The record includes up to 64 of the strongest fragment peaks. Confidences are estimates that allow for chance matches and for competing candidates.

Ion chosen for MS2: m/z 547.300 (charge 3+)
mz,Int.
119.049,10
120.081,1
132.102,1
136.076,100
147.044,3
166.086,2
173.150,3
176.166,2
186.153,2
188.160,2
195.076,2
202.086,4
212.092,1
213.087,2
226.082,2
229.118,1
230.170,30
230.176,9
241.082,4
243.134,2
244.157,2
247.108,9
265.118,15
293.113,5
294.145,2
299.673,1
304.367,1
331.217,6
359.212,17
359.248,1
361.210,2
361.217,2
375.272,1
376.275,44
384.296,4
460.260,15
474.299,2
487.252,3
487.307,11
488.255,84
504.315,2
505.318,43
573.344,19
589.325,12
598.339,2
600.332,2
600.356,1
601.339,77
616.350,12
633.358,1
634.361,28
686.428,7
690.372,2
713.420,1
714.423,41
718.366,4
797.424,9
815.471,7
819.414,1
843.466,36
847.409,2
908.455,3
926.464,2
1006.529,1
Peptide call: (+229.16)-EELLEYEEK(+229.16)
Probability: 99%
Modifications: a TMT 6/10/11-plex tag on the N-terminus and a TMT 6/10/11-plex tag on K9; Elemental formula: C68[13C]8H120N12[15N]2O25; Share of listed intensity explained: 85%; Bond coverage: 8 of 8; Source protein: Ubiquitin carboxyl-terminal hydrolase 5 (USP5, P45974); Residues: 500-508; Species: Homo sapiens; Order not fixed by the main ion series: none
Ion assignments: 136.08 (imm Y); 230.17 (tag ion); 243.13 (int EL); 244.16 (y2-H2O 2+); 265.12 (int EY-CO); 293.11 (int EY); 331.22 (a1); 359.21 (b1); 359.25 (y1-NH3); 376.28 (y1); 460.26 (a2); 487.31 (y2-H2O); 488.26 (b2); 505.32 (y2); 573.34 (a3); 601.34 (b3); 616.35 (y3-H2O); 634.36 (y3); 686.43 (a4); 714.42 (b4); 797.42 (y4); 815.47 (a5); 843.47 (b5); 908.46 (y5-H2O); 926.46 (y5); 1006.53 (b6)

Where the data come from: Taxonomy: Homo sapiens. Conditions of this sample: run type: fraction series; material: cells; fraction: 1. The digestion used trypsin. Data were collected with HCD fragmentation on Q Exactive HF.